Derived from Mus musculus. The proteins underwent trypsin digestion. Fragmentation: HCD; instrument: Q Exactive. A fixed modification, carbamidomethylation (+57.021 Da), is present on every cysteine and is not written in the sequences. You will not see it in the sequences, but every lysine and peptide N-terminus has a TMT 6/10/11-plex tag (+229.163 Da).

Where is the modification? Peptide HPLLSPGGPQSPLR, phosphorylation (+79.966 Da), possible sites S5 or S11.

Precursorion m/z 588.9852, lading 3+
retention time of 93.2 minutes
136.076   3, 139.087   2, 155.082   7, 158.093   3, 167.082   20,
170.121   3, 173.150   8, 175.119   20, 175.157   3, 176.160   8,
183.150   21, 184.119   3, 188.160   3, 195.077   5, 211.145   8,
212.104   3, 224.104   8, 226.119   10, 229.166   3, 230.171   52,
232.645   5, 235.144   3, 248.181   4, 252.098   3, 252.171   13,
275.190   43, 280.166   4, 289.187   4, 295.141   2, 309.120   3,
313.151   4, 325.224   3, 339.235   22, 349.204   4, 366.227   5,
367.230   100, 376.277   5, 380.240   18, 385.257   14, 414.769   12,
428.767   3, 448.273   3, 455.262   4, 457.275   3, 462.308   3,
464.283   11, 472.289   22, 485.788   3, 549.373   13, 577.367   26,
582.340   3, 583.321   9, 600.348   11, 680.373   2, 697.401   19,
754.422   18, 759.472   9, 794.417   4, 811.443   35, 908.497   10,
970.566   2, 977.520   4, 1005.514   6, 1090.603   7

A modification at S5 accounts for y4 at 472.289, y6 at 697.401 and y8 at 811.443, whereas one at S11 does not. Modified at S5: HPLLS(ph)PGGPQSPLR.

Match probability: 99%
Ions assigned: 155.082 [internal PG]; 158.093 [y1-17]; 175.119 [y1]; 183.150 [internal PL-28]; 184.119 [b1(2+)]; 211.145 [internal PL]; 212.104 [internal PGG]; 226.119 [internal PQ]; 230.171 [cleaved tag]; 232.645 [b2(2+)]; 289.187 [b3(2+)]; 295.141 [internal PQS-18]; 313.151 [internal PQS]; 339.235 [a1]; 349.204 [y6(2+)]; 367.230 [b1]; 380.240 [b5-98(2+)]; 385.257 [y3]; 428.767 [b6-98(2+)]; 455.262 [y4-17]; 457.275 [b7-98(2+)]; 464.283 [b2]; 472.289 [y4]; 485.788 [b8-98(2+)]; 549.373 [a3]; 577.367 [b3]; 582.340 [y5-18]; 583.321 [y5-17]; 600.348 [y5]; 680.373 [y6-17]; 697.401 [y6]; 754.422 [y7]; 759.472 [b5-98]; 794.417 [y8-17]; 811.443 [y8]; 908.497 [y9]; 970.566 [b8-98]; 977.520 [y10-98]; 1090.603 [y11-98]